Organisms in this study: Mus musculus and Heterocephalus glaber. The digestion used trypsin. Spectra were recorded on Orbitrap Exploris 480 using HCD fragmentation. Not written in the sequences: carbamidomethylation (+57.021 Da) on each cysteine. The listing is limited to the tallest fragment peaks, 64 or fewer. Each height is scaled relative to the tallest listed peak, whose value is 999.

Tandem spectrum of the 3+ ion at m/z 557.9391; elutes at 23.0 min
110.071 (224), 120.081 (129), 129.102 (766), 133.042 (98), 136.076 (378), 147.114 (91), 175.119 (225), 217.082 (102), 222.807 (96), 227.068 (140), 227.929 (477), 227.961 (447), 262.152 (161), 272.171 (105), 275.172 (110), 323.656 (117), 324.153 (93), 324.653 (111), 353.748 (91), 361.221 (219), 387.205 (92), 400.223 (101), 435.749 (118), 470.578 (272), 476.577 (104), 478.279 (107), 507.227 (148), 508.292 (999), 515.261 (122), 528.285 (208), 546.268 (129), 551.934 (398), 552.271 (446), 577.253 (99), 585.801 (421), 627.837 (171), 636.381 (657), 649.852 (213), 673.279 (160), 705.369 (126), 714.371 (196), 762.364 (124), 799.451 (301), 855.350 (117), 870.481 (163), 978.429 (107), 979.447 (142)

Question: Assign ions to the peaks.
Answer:
120.081: F immonium
136.076: Y immonium
175.119: y1
217.082: a2
227.068: b2-18
262.152: y2
361.221: y3
400.223: y6^2+
435.749: y7^2+
508.292: y4
528.285: y9^2+
551.934: prec-18^3+
552.271: prec-17^3+
585.801: y10^2+
636.381: y5
649.852: y11^2+
705.369: y12-18^2+
714.371: y12^2+
799.451: y6
855.350: b8-18
870.481: y7

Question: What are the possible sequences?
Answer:
  EDEKDGQAYKFVSR 99%

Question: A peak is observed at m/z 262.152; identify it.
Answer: The peak at m/z 262.152 comes from y2, that is, the last 2 residues (SR), charge 1+.

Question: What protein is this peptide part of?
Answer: Protein PALS2 (Pals2, Q9JLB0, Mus musculus), residues 392 to 405; the same sequence is also encoded elsewhere (other genes: 2).